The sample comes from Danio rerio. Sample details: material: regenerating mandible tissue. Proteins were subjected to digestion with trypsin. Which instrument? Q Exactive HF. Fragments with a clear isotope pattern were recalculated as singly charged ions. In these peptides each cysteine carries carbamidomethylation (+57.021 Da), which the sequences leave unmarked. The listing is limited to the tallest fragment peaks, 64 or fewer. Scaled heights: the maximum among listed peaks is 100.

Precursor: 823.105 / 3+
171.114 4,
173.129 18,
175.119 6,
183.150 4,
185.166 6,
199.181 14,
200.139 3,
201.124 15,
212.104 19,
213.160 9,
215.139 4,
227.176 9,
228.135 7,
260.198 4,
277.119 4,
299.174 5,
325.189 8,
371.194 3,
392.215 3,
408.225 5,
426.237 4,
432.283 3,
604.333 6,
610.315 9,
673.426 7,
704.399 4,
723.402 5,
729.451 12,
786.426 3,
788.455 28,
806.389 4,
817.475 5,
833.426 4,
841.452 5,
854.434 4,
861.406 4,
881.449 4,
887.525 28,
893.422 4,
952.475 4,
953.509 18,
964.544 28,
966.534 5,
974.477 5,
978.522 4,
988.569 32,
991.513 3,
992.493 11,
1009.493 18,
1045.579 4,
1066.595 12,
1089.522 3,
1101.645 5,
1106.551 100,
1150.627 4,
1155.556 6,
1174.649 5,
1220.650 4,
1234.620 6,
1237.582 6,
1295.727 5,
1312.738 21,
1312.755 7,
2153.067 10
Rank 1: LLSSSFEEVYPNLTVDIQTAIK
Probability: 99%
Modified residues: none | Elemental formula: C112H179N25O37 | Backbone bonds with an ion: 11 of 21 | Organism: Danio rerio | Residues whose order the peaks leave open: S3-E8, P11-N12, I17-Q18, T19-A20, I21-K22
Assignments:
- a2, 199.181
- b2, 227.176
- y2, 260.198
- internal PNL, 325.189
- internal PNLT, 426.237
- y4, 432.283
- y6, 673.426
- y7, 788.455
- y8, 887.525
- b8, 893.422
- b9-H2O, 974.477
- y9, 988.569
- b9, 992.493
- y10, 1101.645
- b10, 1155.556
- b11-H2O, 1234.620
- y12-NH3, 1295.727
- y12, 1312.755